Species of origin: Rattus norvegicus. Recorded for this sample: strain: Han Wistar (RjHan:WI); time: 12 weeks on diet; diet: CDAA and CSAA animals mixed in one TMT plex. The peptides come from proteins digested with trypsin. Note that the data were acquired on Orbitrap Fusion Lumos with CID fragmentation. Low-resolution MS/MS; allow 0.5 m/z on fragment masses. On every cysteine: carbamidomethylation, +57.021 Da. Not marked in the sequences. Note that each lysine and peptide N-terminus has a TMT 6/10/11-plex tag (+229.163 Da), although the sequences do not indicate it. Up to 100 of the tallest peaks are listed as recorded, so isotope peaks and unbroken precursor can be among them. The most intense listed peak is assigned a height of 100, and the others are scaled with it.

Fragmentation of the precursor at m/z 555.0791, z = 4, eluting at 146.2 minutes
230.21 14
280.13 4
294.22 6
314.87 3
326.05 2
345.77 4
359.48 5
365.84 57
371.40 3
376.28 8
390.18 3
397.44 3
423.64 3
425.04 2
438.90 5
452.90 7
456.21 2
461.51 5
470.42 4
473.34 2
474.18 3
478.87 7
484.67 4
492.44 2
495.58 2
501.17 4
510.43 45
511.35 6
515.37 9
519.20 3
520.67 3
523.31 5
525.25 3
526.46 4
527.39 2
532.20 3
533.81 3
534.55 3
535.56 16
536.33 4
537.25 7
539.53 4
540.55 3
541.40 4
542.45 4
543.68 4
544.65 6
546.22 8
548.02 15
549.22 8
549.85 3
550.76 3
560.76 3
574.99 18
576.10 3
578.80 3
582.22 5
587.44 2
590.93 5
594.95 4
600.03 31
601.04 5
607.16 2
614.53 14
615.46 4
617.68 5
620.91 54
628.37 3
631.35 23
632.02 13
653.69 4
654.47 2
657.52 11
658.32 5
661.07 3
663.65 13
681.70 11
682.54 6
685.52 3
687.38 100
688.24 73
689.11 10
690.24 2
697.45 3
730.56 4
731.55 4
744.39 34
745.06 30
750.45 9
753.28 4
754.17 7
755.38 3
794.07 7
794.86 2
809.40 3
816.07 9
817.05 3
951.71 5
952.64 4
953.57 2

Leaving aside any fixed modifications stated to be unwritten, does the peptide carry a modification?
Nope.

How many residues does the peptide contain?
It contains 12 residues.

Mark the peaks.
- 365.84: y4^2
- 510.43: b4^2
- 744.39: b8^2
- 600.03: y8^2
- 631.35: y3 or b6^2
- 574.99: b5^2
- 535.56: y7^2
- 657.52: y9^2
- 750.45: y10^2
- 515.37: y2-NH3
- 816.07: y11^2
- 376.28: y1
- 730.56: y4
- 587.44: b1

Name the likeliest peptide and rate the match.
KMWDELPEVVRK
Certainty: 0.99
Lower-ranked matches: none